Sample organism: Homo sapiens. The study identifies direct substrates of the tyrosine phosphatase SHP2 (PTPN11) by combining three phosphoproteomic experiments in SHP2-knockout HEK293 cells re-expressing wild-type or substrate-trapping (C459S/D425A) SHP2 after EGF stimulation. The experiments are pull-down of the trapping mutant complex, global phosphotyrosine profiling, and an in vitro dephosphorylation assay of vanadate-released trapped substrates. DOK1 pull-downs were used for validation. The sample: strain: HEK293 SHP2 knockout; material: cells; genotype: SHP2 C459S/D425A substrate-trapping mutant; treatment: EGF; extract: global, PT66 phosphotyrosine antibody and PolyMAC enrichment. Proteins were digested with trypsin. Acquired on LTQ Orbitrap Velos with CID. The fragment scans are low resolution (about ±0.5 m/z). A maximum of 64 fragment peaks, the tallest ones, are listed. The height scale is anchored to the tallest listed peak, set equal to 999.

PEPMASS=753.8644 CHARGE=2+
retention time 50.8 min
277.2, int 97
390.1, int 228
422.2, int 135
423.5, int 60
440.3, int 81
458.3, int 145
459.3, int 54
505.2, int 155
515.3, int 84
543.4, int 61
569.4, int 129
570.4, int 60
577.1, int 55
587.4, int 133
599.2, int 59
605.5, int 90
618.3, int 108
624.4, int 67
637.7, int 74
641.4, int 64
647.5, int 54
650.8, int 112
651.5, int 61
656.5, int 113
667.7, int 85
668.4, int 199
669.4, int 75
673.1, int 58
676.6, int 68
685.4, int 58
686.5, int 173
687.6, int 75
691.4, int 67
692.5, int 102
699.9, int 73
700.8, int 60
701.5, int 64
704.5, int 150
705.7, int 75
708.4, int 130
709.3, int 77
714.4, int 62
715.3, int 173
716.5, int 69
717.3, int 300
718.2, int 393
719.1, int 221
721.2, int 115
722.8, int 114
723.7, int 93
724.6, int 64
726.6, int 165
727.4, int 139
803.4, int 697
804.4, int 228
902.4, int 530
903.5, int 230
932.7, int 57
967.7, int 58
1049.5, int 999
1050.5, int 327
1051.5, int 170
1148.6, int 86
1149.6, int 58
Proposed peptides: {"LGSTVFVANLDY[+79.9663]K": "99%"}
Elemental formula: C66H104N15O23P | Explained intensity: 52% | Backbone bonds with an ion: 7 of 12 | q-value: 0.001 | From protein: Heterogeneous nuclear ribonucleoprotein M (HNRNPM, P52272) | Neutral mass: 1505.714 Da
Assigned peaks:
277.2, int 97 ?
390.1, int 228 y2
422.2, int 135 ?
423.5, int 60 ?
440.3, int 81 b5-18
458.3, int 145 b5
459.3, int 54 b5 M+1
505.2, int 155 y3
515.3, int 84 ?
543.4, int 61 ?
569.4, int 129 ?
570.4, int 60 ?
577.1, int 55 ?
587.4, int 133 b6-18
599.2, int 59 ?
605.5, int 90 ?
618.3, int 108 y4
624.4, int 67 ?
637.7, int 74 ?
641.4, int 64 ?
647.5, int 54 ?
650.8, int 112 ?
651.5, int 61 ?
656.5, int 113 ?
667.7, int 85 ?
668.4, int 199 ?
669.4, int 75 ?
673.1, int 58 ?
676.6, int 68 ?
685.4, int 58 ?
686.5, int 173 b7-18
687.6, int 75 b7-18 M+1
691.4, int 67 ?
692.5, int 102 ?
699.9, int 73 ?
700.8, int 60 ?
701.5, int 64 ?
704.5, int 150 b7
705.7, int 75 b7 M+1
708.4, int 130 ?
709.3, int 77 ?
714.4, int 62 y5-18
715.3, int 173 y5-17
716.5, int 69 y5-17 M+1
717.3, int 300 ?
718.2, int 393 ?
719.1, int 221 ?
721.2, int 115 ?
722.8, int 114 ?
723.7, int 93 ?
724.6, int 64 ?
726.6, int 165 ?
727.4, int 139 ?
803.4, int 697 y6
804.4, int 228 y6 M+1
902.4, int 530 y7
903.5, int 230 y7 M+1
932.7, int 57 ?
967.7, int 58 ?
1049.5, int 999 y8
1050.5, int 327 y8 M+1
1051.5, int 170 ?
1148.6, int 86 y9
1149.6, int 58 y9 M+1